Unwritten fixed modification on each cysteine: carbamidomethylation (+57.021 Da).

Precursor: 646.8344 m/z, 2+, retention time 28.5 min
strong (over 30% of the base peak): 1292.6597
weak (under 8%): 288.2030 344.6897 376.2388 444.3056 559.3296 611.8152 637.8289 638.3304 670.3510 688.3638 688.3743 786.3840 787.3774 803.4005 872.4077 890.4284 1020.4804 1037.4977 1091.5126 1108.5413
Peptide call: ALAFSDEDRLR (prob. 0.99)
PTMs: none
Monoisotopic mass: 1291.6521 Da
Error: +1.7 ppm
Share of listed intensity explained: 94%
Bond coverage: 8 of 10
Protein: Coproporphyrinogen-III oxidase (hemN, A0A0H3C9G8)
Protein positions: 360-370
Species: Caulobacter vibrioides
Neutral mass: 1291.654 Da
Identified fragments:
  288.20 y2
  344.69 y5(2+)
  444.31 y3
  559.33 y4
  637.83 p-H2O(2+)
  638.33 p-NH3(2+)
  688.37 y5
  786.38 y6-NH3
  803.40 y6
  872.41 y7-H2O
  890.43 y7
  1020.48 y8-NH3
  1037.50 y8
  1091.51 y9-NH3
  1108.54 y9
  1292.66 p

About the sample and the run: Taxon: Caulobacter vibrioides NA1000. Sample conditions: strain: NA1000; material: whole cells. The sample was digested using trypsin. Mass spectrometer: timsTOF Pro.